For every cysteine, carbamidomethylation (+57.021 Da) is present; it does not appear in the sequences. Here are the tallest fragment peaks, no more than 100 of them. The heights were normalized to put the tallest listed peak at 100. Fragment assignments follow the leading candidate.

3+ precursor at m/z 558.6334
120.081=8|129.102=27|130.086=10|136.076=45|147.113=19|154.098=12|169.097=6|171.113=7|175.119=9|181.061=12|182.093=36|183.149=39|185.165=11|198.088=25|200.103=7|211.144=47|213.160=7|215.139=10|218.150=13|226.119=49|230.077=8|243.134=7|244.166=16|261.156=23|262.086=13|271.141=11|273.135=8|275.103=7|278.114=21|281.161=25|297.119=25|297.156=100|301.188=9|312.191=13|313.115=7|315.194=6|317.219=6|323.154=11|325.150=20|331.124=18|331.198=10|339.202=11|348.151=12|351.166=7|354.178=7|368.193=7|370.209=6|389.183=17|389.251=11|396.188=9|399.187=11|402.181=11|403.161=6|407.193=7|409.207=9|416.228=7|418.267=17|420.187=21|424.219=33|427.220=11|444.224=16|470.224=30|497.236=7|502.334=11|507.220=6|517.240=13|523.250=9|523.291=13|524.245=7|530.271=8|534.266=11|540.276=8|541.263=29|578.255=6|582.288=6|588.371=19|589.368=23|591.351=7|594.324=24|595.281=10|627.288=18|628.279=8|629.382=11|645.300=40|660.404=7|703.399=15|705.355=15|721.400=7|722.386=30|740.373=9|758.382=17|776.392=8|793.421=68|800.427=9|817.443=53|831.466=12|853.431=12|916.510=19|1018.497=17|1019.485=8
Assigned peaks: y1-H2O+ = 129.102, y1-NH3+ = 130.086, Imm-Y = 136.076, y1+ = 147.113, y2+ = 218.150, int GAP = 226.119, b2-NH3+ = 275.103, int APQ = 297.156, y3+ = 317.219, int PQI = 339.202, int GAPQ = 354.178, int YGAP = 389.183, b4-H2O+ = 402.181, b4-NH3+ = 403.161, y4+ = 418.267, b4+ = 420.187, b5+ = 517.240, y6+ = 588.371, b6-H2O+ = 627.288, b6-NH3+ = 628.279, b6+ = 645.300, y7+ = 703.399, b7-H2O+ = 740.373, b7+ = 758.382, y8+ = 817.443, y9+ = 916.510
Leading candidate: QYGAPQIVNDGITVAK
Match confidence: 0.99
Also possible: none in contention
Explained intensity: 35% | Protein: Chaperonin GroEL 2 (groEL2, P22034) | Position in protein: 42-57 | Taxon: Synechocystis sp. | Neutral mass: 1672.878 Da | Stretches of unproven order: Q1-A4, G11-I12

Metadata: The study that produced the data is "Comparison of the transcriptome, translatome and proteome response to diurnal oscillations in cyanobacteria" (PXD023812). The biological material was derived from Synechocystis sp. PCC 6803 substr. GT-I. Sample conditions: strain: PCC 6803 substrain GT-I; material: cells; medium: BG-11; setting: turbidostat photobioreactor, artificial day-night light regime, 7% CO2. Protein cleavage by trypsin. Mass spectrometer: Q Exactive HF. Fragmentation method: HCD.